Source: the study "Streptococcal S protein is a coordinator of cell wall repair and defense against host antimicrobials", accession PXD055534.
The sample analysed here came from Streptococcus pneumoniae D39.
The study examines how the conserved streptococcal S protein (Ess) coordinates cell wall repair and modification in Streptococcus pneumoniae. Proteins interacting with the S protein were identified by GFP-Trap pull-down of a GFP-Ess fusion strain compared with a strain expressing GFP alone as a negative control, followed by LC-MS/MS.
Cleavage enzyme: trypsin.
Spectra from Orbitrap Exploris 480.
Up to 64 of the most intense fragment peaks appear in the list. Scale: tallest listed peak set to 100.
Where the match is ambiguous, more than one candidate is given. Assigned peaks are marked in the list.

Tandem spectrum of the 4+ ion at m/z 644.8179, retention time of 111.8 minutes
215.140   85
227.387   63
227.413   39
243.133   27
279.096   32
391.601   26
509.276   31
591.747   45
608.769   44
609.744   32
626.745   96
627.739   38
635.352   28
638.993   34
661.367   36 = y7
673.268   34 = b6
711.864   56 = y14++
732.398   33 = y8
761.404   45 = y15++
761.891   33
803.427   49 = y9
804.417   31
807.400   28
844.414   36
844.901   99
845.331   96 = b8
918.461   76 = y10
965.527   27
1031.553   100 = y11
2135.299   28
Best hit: KDDEGQDGPIVDYILDAAGNKGTGK
Certainty: good
Could also be: none close
Formula: C109H174N30O42 | Monoisotopic mass: 2575.2402 Da | Intensity explained: 37% | Bond coverage: 9 of 24 | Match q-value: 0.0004 | From protein: 6-phosphogluconate dehydrogenase, decarboxylating (gnd, A0A0H2ZLA5) | Precursor neutral mass: 2575.242 Da